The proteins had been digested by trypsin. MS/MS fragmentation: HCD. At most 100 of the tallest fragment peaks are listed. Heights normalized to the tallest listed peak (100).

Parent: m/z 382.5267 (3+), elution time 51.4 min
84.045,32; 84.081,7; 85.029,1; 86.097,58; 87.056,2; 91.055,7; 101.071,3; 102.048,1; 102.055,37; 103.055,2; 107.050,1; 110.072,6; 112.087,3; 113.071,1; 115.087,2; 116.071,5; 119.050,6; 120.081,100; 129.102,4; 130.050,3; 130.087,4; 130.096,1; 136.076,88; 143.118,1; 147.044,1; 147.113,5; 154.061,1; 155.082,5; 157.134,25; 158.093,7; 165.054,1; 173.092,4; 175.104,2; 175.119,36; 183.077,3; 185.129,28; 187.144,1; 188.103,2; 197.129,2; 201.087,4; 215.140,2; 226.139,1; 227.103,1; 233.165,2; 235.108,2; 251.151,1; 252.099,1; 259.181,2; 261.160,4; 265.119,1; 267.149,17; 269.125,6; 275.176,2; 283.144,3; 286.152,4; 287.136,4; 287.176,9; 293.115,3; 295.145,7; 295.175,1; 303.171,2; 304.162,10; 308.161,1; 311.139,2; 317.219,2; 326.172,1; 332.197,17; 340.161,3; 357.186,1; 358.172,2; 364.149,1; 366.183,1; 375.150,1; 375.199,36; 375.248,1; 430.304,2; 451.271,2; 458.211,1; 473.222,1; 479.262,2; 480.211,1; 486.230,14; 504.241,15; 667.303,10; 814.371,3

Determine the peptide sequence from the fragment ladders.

The precursor sits at m/z 382.5267 with charge 3+, so the neutral mass is 1144.558 Da.

y ions: C-terminus first, starting mass water plus a proton (19.018):
y1 175.119: +156.101 = R
y2 304.162: +129.043 = E
y3 375.199: +71.037 = A
y4 504.241: +129.042 = E
y5 667.303: +163.062 = Y
y6 814.371: +147.068 = F
From the final y ion to the whole peptide (MH+): 331.19 = an unresolved gap

Starting from a proton (1.007), the b series reads from the N-terminus:
b2 185.129: +184.122 = a gap (could be A + L/I, in either order)
b3 332.197: +147.068 = F
b4 479.262: +147.065 = F

These steps get as far as [184.122]FFYEAER, leaving the gaps open.

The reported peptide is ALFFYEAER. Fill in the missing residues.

184.122 = AL (calculated 184.121)
Peptide mass: 1144.555 Da (calculated).

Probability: 99%
Peaks accounted for: 120.081 (F immonium) | 136.076 (Y immonium) | 86.097 (L/I immonium) | 102.055 (E immonium) | 375.199 (y(3)) | 175.119 (y(1)) | 84.045 (E-H2O immonium) | 185.129 (b(2)) | 157.134 (a(2)) | 267.149 (internal-FF-CO) | 332.197 (b(3)) | 504.241 (y(4)) | 486.230 (y(4)-H2O) | 667.303 (y(5)) | 304.162 (y(2)) | 158.093 (y(1)-NH3) | 295.145 (internal-FF) | 173.092 (internal-EA-CO) | 286.152 (y(2)-H2O) | 287.136 (y(2)-NH3) | 201.087 (internal-EA) | 261.160 (internal-LF) | 112.087 (R-NH3 immonium) | 283.144 (internal-FY-CO) | 814.371 (y(6)) | 293.115 (internal-YE) | 183.077 (internal-EA-H2O) | 358.172 (y(3)-NH3) | 233.165 (internal-LF-CO) | 311.139 (internal-FY) | 451.271 (a(4)) | 479.262 (b(4)) | 188.103 (y(3) 2+) | 364.149 (internal-YEA) | 265.119 (internal-YE-CO) | 458.211 (internal-FFY) | 357.186 (y(3)-H2O)